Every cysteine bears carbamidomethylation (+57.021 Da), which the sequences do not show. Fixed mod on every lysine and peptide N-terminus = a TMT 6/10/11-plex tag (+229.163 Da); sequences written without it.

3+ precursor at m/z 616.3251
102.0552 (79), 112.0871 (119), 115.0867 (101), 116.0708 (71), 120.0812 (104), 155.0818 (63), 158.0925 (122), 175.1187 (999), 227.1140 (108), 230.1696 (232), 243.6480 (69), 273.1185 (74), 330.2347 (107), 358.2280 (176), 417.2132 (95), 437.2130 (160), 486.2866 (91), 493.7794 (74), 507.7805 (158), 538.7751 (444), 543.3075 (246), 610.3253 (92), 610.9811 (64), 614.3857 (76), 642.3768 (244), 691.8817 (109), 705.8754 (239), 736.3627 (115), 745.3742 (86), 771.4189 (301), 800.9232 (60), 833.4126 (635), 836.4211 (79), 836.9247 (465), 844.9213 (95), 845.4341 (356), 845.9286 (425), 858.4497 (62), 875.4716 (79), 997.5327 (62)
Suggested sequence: QQGVESRPGLEFDR
Posterior probability: 99%
Modifications: only the fixed ones
Elemental formula: C76[13C]4H128N23[15N]O26
Calculated monoisotopic mass: 1845.9536 Da
Mass error: -0.1 ppm
Share of listed intensity explained: 77%
Bonds covered: 10 of 13
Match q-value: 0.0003
Source protein: Aminopeptidase B (RNPEP, A0A8V1A0A4)
Organism: Gallus gallus
Observed mass: 1845.953 Da
Residues the ladder does not order: G9-E11, F12-D13
Annotated peaks:
175.12 y1
437.21 y3
736.36 y6
833.41 y7
417.21 y7^2
538.78 y9^2
745.37 y13^2
358.23 b1
486.29 b2
543.31 b3
642.38 b4
771.42 b5
858.45 b6
507.78 b7^2
705.88 b11^2
836.92 b13^2
158.09 y1-NH3
273.12 y2-NH3
997.53 b7-NH3
330.23 a1
614.39 a4
610.33 precursor-H2O^3
155.08 int. PG
102.06 imm E
112.09 imm R-NH3
120.08 imm F
230.17 whole tag

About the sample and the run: Species of origin: Gallus gallus. Bursa ground in liquid nitrogen, TCA/acetone precipitation, SDS lysis, trypsin digestion, TMT labelling and pooling, high-pH reversed-phase fractionation into 6 fractions; nanoLC (EASY-nLC 1000) Q Exactive Plus DDA. Experimental condition: strain: specific-pathogen-free chicken; material: bursa of Fabricius; fraction: 5. The peptides result from digestion with trypsin. Mass spectrometer Q Exactive Plus, fragmentation HCD.